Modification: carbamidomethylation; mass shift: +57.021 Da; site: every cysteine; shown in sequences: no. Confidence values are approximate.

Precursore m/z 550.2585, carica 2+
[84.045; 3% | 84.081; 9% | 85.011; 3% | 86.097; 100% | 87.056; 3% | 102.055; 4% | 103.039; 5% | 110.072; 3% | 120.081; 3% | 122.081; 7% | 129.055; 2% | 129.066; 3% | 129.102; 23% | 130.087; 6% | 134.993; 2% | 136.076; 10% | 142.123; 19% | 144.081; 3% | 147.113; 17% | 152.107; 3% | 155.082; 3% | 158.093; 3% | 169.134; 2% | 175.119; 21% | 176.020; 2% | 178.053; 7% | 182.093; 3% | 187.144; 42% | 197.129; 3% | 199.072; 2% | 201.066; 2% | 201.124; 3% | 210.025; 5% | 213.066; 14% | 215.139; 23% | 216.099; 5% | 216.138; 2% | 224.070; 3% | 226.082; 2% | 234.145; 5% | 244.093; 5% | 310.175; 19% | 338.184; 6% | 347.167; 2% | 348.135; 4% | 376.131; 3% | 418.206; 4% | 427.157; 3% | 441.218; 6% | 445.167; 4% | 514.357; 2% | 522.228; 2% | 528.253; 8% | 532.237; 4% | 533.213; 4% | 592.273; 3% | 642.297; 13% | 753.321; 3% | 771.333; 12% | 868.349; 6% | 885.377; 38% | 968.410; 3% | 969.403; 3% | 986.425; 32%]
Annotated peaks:
* 86.10 = L/I immonium
* 187.14 = a2
* 885.38 = y7
* 986.43 = y8
* 129.10 = y1-H2O
* 215.14 = b2
* 310.18 = y2
* 147.11 = y1
* 642.30 = y5
* 771.33 = y6
* 136.08 = Y immonium
* 84.08 = K-NH3 immonium
* 528.25 = y4
* 868.35 = y7-NH3
* 441.22 = y3
* 130.09 = y1-NH3
* 244.09 = internal NE
* 216.10 = internal TN
* 102.06 = E immonium
* 445.17 = internal NENS
* 969.40 = y8-NH3
* 87.06 = N immonium
* 197.13 = b2-H2O
* 753.32 = y6-H2O
* 968.41 = y8-H2O
* 84.05 = E-H2O immonium
* 226.08 = internal NE-H2O
Candidate peptides:
* ITNENSMYK (confidence 99%)
Theoretical neutral mass: 1098.5016 Da; Error: +0.8 ppm; Matched intensity: 70%; Bond coverage: 8 of 8; Organism: Saccharomyces cerevisiae

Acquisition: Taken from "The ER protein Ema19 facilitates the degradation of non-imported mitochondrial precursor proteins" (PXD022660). The study's record names Chlamydomonas reinhardtii and Saccharomyces cerevisiae. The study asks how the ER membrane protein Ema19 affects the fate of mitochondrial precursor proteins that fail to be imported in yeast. Recorded for this sample: material: cell lysate; medium: full medium with 2% glucose; extract: GFP-Trap co-immunoprecipitation, on-bead tryptic digest. The peptides come from proteins digested with trypsin. The mass spectrometer used for acquisition was Q Exactive HF. The peak lists were processed by MaxQuant, which moves fragments of known charge to their 1+ m/z.